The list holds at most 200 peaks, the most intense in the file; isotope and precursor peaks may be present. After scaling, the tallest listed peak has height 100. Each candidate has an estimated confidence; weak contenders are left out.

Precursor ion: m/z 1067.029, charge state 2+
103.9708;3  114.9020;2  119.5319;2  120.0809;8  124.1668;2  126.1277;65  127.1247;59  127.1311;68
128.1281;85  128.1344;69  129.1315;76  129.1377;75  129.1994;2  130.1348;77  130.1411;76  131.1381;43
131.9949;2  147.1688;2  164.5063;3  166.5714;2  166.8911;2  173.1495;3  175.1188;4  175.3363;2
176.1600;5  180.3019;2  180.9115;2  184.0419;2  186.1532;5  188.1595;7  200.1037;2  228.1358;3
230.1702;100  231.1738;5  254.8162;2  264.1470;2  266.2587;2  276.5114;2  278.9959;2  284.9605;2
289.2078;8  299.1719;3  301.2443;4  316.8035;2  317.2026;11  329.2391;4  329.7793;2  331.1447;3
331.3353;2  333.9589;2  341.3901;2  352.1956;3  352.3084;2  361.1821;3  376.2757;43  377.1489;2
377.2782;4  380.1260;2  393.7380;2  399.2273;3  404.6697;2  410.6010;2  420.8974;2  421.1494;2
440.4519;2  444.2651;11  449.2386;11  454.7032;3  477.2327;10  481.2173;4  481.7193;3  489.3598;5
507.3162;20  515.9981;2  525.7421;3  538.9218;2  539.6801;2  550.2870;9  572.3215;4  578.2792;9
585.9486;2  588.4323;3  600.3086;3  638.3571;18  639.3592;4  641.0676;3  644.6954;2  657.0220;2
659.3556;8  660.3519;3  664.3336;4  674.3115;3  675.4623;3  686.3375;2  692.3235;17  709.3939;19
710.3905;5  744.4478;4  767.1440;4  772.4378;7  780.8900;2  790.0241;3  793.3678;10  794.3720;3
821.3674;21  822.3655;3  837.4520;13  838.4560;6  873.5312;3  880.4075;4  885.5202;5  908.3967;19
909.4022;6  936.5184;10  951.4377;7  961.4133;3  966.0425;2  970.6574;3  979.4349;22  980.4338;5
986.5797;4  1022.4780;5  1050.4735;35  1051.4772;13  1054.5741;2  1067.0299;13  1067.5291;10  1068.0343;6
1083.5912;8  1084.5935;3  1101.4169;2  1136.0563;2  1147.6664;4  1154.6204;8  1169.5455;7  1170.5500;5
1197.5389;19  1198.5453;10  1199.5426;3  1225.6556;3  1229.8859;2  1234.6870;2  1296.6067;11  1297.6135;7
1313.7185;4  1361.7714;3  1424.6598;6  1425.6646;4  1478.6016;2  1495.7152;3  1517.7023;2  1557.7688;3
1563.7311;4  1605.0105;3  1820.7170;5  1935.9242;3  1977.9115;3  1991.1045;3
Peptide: (tmt)-SC(cam)TNESAAFVQAMMK(tmt), 99%
Mods: a TMT 6/10/11-plex tag on the N-terminus, carbamidomethylation on C2 and a TMT 6/10/11-plex tag on K15
Formula: C84[13C]8H151N21[15N]2O28S3
Monoisotopic mass: 2132.0470 Da
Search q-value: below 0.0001
Protein match: Carnitine O-palmitoyltransferase 1, muscle isoform (Cpt1b, Q924X2)
Residues: 607-621
Taxon: Mus musculus
Fragment matches:
230.1702 intact tag
128.1281 tag reporter
130.1348 tag reporter
129.1315 tag reporter
130.1411 tag reporter
129.1377 tag reporter
128.1344 tag reporter
127.1311 tag reporter
126.1277 tag reporter
127.1247 tag reporter
131.1381 tag reporter
376.2757 y1
1050.4735 b8
979.4349 b7
821.3674 b5
507.3162 y2
1197.5389 b9
908.3967 b6
709.3939 y4
638.3571 y3
692.3235 b4
1051.4772 b8 13C
837.4520 y5
1067.0299 p^2+
317.2026 b1
1296.6067 b10
449.2386 a2
793.3678 a5
1067.5291 p^2+ 13C
477.2327 b2
936.5184 y6
1198.5453 b9 13C
578.2792 b3
550.2870 a3
1154.6204 y8
1083.5912 y7
120.0809 F immonium
289.2078 a1
951.4377 a7
1297.6135 b10 13C
1169.5455 a9
1068.0343 p^2+ 13C2
838.4560 y5 13C
1424.6598 b11
909.4022 b6 13C
980.4338 b7 13C
231.1738 intact tag 13C
1022.4780 a8
1170.5500 a9 13C
710.3905 y4 13C
377.2782 y1 13C
1425.6646 b11 13C
639.3592 y3 13C
664.3336 a4
880.4075 a6
228.1358 VQ internal
1084.5935 y7 13C
822.3655 b5 13C
1199.5426 b9 13C2
299.1719 VQA internal
1495.7152 b12
1225.6556 y9
674.3115 b4-18
794.3720 a5 13C
331.1447 QAM internal
200.1037 QA internal

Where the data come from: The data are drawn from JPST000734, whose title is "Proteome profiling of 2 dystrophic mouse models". The biological material was derived from Mus musculus. Recorded for this sample: strain: C57BL/6 background; material: tibialis anterior muscle; health: mixed: healthy and Duchenne muscular dystrophy models; time: 16 weeks of age; multiplexed genotypes: wild type, mdx, mdx52 (3 mice each). Proteins were proteolysed with trypsin. The mass spectrometer used was Q Exactive, with HCD as the fragmentation method.